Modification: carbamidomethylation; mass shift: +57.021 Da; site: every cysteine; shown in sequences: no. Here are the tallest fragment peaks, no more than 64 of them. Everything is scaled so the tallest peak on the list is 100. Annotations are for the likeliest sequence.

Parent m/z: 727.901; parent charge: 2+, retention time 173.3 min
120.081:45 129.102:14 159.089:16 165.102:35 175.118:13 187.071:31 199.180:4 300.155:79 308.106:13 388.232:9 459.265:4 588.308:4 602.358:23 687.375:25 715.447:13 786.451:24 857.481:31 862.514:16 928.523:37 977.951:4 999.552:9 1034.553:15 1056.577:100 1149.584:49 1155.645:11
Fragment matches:
175.118 → y1 +R
388.232 → y3 +VN
459.265 → y4 +A
588.308 → y5 +E
687.375 → y6 +V
786.451 → y7 +V
857.481 → y8 +A
928.523 → y9 +A
999.552 → y10 +A
1056.577 → y11 +G
1155.645 → y12 +V
187.071 → b2 +DA
300.155 → b3 +L
Sequence: DALVGAAAVVEAVNR - confident
Elemental formula: C62H107N19O21
Share of listed intensity explained: 60%
Protein's organism: Pseudomonas putida
Observed mass: 1453.787 Da
Stretches of unproven order: D1-A2, V13-N14
Looks chimeric with: FCDGDFITLGGVR [z=2] - b2 308.106, y6 602.358, y7 715.447, y8 862.514, y11 1149.584

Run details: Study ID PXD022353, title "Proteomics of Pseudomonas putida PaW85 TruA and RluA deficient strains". Species: Pseudomonas putida KT2440. Conditions of this sample: strain: PaW85 (KT2440 isogenic); material: whole cells; genotype: wild type; medium: M9 glucose + casamino acids; time: mid-log phase. Enzyme used for proteolysis: trypsin. The experiment used LTQ Orbitrap XL as its mass spectrometer.